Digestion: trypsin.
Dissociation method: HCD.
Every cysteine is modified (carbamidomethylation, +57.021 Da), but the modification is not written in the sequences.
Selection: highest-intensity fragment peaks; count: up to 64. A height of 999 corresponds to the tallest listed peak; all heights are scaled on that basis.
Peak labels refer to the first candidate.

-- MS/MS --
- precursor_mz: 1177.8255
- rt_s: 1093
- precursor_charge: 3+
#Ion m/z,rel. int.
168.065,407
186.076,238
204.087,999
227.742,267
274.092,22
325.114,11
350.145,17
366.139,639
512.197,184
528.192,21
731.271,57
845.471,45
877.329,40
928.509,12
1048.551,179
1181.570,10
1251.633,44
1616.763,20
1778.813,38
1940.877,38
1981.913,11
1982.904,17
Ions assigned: nothing assigned
Best match: unassigned
Measured neutral mass: 3530.455 Da